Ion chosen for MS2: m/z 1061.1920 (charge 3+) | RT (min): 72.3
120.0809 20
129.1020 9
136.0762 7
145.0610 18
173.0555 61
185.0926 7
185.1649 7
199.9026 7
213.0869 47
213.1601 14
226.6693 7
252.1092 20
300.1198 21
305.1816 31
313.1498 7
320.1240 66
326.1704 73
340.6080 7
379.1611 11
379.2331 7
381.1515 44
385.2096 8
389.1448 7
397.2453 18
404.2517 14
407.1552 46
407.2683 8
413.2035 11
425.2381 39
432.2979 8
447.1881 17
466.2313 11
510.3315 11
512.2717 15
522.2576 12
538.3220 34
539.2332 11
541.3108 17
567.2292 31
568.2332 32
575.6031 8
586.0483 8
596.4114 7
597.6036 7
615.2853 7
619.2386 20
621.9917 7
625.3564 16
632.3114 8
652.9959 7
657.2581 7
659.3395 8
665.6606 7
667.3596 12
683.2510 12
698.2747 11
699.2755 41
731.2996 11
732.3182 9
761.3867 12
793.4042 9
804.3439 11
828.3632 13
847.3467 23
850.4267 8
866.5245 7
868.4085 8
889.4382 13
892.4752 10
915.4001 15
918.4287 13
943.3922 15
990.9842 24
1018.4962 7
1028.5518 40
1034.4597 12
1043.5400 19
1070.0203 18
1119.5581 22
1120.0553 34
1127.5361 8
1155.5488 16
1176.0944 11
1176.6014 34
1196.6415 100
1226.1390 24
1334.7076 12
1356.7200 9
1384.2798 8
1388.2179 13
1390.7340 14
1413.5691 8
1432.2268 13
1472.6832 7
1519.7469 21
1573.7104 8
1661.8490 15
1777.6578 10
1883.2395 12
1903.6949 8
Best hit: (carb)-EFSPDLVLVSAGFDAAEGHPAPLGGYHVSAK (prob. 99%)
Precursor mass error: +0.8 ppm; Intensity explained: 51%; Bond coverage: 19 of 30; Source protein: Histone deacetylase 7 (HDAC7, Q8WUI4); Protein positions: 788-818; Protein's organism: Homo sapiens; Neutral mass: 3180.554 Da; Stretches of unproven order: P4-D5, S10-A11, G12-D14, P20-A21, P22-G24, G25-Y26, S29-K31
Peak labels: 1196.6415 y12, 326.1704 PDL internal, 320.1240 b2, 173.0555 b1, 407.1552 b3, 1028.5518 y10, 425.2381 PDLV internal, 1120.0553 y23^2+ isotope, 538.3220 PDLVL internal, 305.1816 y3, 990.9842 y20^2+, 1119.5581 y23^2+, 300.1198 SPD internal, 1519.7469 y15, 120.0809 immonium F, 619.2386 b5, 1043.5400 b9, 145.0610 a1, 1070.0203 y22^2+, 541.3108 y5, 447.1881 FSPD internal, 1661.8490 y17, 1390.7340 y14, 404.2517 y4, 1388.2179 y28^2+, 761.3867 y7, 667.3596 y13^2+, 379.1611 a3, 413.2035 SPDL internal, 1176.0944 y24^2+, 129.1020 y1-18, 732.3182 b6, 379.2331 PAPL internal, 389.1448 b3-18, 136.0762 immonium Y

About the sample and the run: Sample: Homo sapiens. Proteolysis: trypsin. Fragmentation = HCD.